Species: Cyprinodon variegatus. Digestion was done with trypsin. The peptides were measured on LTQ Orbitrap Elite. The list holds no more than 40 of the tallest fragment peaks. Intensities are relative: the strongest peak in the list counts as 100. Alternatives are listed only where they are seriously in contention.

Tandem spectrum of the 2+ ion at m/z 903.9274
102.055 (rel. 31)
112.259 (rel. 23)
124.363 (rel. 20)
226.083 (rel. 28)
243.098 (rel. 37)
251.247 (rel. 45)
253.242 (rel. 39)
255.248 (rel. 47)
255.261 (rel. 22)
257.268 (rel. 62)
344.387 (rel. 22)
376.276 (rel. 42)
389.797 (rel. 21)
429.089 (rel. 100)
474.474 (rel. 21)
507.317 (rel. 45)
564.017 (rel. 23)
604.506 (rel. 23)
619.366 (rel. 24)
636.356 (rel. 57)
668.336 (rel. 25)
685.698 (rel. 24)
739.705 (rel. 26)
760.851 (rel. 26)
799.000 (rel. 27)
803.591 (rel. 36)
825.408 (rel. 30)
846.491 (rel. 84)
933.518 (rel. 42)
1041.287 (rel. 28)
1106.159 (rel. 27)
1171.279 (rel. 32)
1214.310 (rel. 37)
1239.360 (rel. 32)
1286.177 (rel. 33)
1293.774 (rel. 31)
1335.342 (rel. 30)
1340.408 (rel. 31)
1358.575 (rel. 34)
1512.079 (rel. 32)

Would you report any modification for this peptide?
Yes, the following: acetylation on the N-terminus and a TMT 6/10/11-plex tag on K13.

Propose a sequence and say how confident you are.
1. (+42.01)-AENQEEMSPIEMK(+229.16) | 99%

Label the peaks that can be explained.
immonium E (102.055), b2 (243.098), y1 (376.276), y2 (507.317), y3 (636.356), y5 (846.491), y6 (933.518)

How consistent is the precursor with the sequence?
m/z calculated: 903.9262. Resulting error: +1.3 ppm.

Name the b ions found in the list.
b2.

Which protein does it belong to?
Small RNA binding exonuclease protection factor La (A0A3Q2EHP2), residues 2 to 14.